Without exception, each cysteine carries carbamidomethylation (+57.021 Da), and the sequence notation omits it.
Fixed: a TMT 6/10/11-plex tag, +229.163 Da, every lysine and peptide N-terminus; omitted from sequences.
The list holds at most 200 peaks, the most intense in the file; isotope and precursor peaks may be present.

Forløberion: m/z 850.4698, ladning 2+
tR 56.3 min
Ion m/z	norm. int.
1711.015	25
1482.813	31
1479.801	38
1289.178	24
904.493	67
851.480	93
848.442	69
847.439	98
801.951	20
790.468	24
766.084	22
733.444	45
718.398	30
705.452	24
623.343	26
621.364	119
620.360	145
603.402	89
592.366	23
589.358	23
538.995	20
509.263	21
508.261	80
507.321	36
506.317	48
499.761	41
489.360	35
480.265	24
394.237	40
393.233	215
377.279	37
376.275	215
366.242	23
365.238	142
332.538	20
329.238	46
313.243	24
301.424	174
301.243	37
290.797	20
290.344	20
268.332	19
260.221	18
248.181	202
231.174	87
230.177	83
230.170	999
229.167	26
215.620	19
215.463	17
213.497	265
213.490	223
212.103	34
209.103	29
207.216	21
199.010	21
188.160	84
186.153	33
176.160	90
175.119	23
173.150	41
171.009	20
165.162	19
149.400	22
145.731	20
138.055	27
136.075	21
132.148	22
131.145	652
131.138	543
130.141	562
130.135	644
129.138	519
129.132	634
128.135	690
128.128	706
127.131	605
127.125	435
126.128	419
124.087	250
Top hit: YLNLGM[Oxidation]CNLK, probability 0.80; else YLNLGM[Oxidation]CNIK, probability 0.15
The I/L forms fit the peaks equally well.
Observed mass: 1698.925 Da
Ion assignments (first sequence): reporter 126.13, reporter 127.13, reporter 127.13, reporter 128.13, reporter 128.14, reporter 129.13, reporter 129.14, reporter 130.14, reporter 130.14, reporter 131.14, reporter 131.15, reporter M+1 132.15, immonium Y 136.08, cleaved tag 230.17, cleaved tag M+1 231.17, a1 365.24, a1 M+1 366.24, y1 376.28, y1 M+1 377.28, b1 393.23, b1 M+1 394.24, y2 489.36, b2 506.32, a3 592.37, y3 603.40, b3 620.36, b3 M+1 621.36, a4 705.45, b4 733.44, b5 790.47

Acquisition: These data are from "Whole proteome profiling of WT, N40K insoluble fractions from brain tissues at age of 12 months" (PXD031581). This one is from Mus musculus. The protease used was trypsin. Instrument: Q Exactive HF (fragmentation by HCD).